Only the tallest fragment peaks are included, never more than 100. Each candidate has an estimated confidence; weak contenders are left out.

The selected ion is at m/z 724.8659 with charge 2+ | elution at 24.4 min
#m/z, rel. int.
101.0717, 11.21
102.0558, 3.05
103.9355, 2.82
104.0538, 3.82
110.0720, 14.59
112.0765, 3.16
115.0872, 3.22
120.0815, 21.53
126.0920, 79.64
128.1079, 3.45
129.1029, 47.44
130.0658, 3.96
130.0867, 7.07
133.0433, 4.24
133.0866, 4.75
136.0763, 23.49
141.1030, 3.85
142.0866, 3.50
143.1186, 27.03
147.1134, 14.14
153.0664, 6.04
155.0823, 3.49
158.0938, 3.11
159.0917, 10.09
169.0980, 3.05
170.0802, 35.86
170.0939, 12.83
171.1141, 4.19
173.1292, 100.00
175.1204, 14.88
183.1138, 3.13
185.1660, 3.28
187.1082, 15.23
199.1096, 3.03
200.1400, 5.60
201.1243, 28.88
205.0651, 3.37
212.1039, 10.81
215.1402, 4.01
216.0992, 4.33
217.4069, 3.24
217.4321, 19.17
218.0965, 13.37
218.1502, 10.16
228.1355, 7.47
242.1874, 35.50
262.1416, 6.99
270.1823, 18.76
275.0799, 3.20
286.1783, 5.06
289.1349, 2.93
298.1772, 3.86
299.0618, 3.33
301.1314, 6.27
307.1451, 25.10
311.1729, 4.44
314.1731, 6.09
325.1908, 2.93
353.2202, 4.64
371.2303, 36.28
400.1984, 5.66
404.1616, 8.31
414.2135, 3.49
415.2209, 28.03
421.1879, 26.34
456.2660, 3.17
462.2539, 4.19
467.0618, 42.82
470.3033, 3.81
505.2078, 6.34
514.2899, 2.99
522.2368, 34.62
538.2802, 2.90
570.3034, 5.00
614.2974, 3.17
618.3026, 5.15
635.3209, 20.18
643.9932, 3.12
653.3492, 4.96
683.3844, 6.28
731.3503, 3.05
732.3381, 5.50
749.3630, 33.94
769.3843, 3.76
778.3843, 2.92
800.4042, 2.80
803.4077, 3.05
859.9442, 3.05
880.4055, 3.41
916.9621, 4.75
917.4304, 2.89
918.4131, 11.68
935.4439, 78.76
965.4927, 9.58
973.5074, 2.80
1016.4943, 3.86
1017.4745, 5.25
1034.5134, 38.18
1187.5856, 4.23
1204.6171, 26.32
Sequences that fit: {"TVK(mal)VWNLTNC(cam)K": "high, 99%"}
Modified residues: malonylation on K3 and carbamidomethylation on C10; Elemental formula: C63H101N17O20S; Calculated mass: 1447.7130 Da; Observed mass: 1447.717 Da
Ions assigned: {"147.11": "y1", "307.15": "y2", "421.19": "y3", "522.24": "y4", "635.32": "y5", "749.36": "y6", "935.44": "y7", "1034.51": "y8", "201.12": "b2", "415.22": "b3", "514.29": "b4", "129.10": "y1-18", "130.09": "y1-17", "289.13": "y2-18", "404.16": "y3-17", "505.21": "y4-17", "731.35": "y6-18", "732.34": "y6-17", "917.43": "y7-18", "918.41": "y7-17", "1016.49": "y8-18", "183.11": "b2-18", "173.13": "a2", "200.14": "internal NL-28", "215.14": "internal LT", "216.10": "internal TN", "228.14": "internal NL", "275.08": "internal NC(cam)", "286.18": "internal VK(mal)-28", "301.13": "internal WN", "314.17": "internal VK(mal)", "400.20": "internal VWN", "414.21": "internal WNL", "614.30": "internal K(mal)VWN", "133.04": "imm. C(cam)", "159.09": "imm. W"}

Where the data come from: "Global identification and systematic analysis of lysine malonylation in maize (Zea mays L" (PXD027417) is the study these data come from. organism=Zea mays. The proteins underwent trypsin digestion. Instrument: Q Exactive Plus, HCD.